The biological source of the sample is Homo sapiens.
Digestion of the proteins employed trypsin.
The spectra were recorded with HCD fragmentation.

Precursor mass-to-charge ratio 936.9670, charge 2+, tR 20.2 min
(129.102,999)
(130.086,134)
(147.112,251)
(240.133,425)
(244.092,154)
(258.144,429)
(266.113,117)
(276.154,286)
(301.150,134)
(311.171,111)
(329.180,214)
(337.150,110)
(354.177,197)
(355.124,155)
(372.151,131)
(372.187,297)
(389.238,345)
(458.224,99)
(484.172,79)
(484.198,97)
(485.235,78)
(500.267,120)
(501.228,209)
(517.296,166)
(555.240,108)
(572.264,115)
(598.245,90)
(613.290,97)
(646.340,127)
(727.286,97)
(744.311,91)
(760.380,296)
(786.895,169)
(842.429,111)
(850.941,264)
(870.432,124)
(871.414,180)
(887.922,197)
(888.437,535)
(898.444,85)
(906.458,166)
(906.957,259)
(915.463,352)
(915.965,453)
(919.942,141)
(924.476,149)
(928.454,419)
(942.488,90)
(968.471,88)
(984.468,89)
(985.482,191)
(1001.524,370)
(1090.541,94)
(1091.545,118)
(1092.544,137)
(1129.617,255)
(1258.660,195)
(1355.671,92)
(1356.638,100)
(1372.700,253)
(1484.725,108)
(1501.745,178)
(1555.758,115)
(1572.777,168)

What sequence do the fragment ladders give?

For precursor m/z 936.9670 and charge 2+: neutral mass 1871.919 Da.

Stepping through the y ions from the C-terminus, beginning from water plus a proton (19.018):
y1 147.112: +128.094 = K
y2 276.154: +129.042 = E
y3 389.238: +113.084 = L/I
y4 517.296: +128.058 = Q
y5 646.340: +129.044 = E
y6 760.380: +114.040 = N
y7 888.437: +128.057 = Q
y8 1001.524: +113.087 = L/I
y9 1129.617: +128.093 = K
y10 1258.660: +129.043 = E
y11 1372.700: +114.040 = N
y12 1501.745: +129.045 = E
y13 1572.777: +71.032 = A
How far from the last y ion to MH+? 300.15 = an unassigned stretch

We read the b series from the N-terminus, starting from a proton (1.007):
b? 301.150: +300.143 = an unassigned stretch
b? 372.187: +71.037 = A
b? 501.228: +129.041 = E
b? 744.311: +243.083 = a gap, perhaps D + Q, or E + N, or G + W
b? 1356.638: +612.327 = an unassigned stretch

Sequence with mass gaps: {300.143}AENEKLQNEQLEK. I and L are not distinguished.

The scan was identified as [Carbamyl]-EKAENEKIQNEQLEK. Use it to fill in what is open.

300.143 Da is [Carbamyl]-EK, whose residues add up to 300.143.
The peptide's calculated mass is 1871.922 Da.

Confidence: 0.99
What each peak is:
129.102	y1-H2O
888.437	y7
258.144	y2-H2O
928.454	precursor-NH3²⁺
1001.524	y8
389.238	y3
372.187	b3
760.380	y6
276.154	y2
850.941	y14²⁺
1129.617	y9
1372.700	y11
147.112	y1
329.180	internal KAE
501.228	b4
354.177	b3-H2O
1258.660	y10
871.414	y7-NH3
1501.745	y12
786.895	y13²⁺
1572.777	y13
517.296	y4
244.092	internal EN
301.150	b2
130.086	y1-NH3
372.151	internal QNE
646.340	y5
870.432	y7-H2O
500.267	y4-NH3
1555.758	y13-NH3
842.429	y14-NH3²⁺
311.171	internal KAE-H2O
1356.638	b11
727.286	b6-NH3
484.198	b4-NH3
1355.671	y11-NH3
744.311	b6
598.245	b5-NH3
968.471	b8-NH3
485.235	internal IQNE